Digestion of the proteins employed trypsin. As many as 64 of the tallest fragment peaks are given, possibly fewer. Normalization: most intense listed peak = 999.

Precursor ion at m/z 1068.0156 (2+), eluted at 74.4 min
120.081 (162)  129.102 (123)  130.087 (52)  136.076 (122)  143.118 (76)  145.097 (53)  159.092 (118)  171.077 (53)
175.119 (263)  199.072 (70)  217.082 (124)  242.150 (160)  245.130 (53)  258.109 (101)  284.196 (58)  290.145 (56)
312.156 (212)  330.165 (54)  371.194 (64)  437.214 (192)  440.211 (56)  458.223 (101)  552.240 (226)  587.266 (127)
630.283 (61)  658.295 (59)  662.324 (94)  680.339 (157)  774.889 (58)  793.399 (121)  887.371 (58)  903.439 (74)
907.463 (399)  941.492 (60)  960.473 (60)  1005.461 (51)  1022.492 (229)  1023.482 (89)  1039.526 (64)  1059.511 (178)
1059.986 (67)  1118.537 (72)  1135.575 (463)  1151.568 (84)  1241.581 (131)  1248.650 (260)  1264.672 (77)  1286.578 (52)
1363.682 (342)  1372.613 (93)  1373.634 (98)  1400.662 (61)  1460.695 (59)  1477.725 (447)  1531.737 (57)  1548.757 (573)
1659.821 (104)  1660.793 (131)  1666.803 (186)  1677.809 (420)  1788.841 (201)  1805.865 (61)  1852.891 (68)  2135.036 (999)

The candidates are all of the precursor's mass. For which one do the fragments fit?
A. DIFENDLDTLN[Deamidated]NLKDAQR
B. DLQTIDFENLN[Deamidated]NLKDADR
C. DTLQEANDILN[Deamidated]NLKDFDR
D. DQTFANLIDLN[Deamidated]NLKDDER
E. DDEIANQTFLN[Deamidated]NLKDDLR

(C)
In terms of matched b and y ions, the counts are 1 for A, 6 for B, 22 for C, 2 for D and 3 for E.

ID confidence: 98%
Annotation: 120.081 -> imm(F); 175.119 -> y1; 199.072 -> b2-H2O; 217.082 -> b2; 242.150 -> LQ internal; 258.109 -> QE internal; 290.145 -> y2; 312.156 -> b3-H2O; 330.165 -> b3; 371.194 -> LQE internal; 437.214 -> y3; 440.211 -> b4-H2O; 458.223 -> b4; 552.240 -> y4; 587.266 -> b5; 658.295 -> b6; 662.324 -> y5-H2O; 680.339 -> y5; 774.889 -> y13^2; 887.371 -> b8; 903.439 -> y15^2; 907.463 -> y7; 1005.461 -> y8-NH3; 1022.492 -> y8; 1059.511 -> prec-NH3^2; 1118.537 -> y9-NH3; 1135.575 -> y9; 1248.650 -> y10; 1363.682 -> y11; 1460.695 -> y12-NH3; 1477.725 -> y12; 1531.737 -> y13-NH3; 1548.757 -> y13; 1660.793 -> y14-NH3; 1677.809 -> y14; 1788.841 -> y15-NH3; 1805.865 -> y15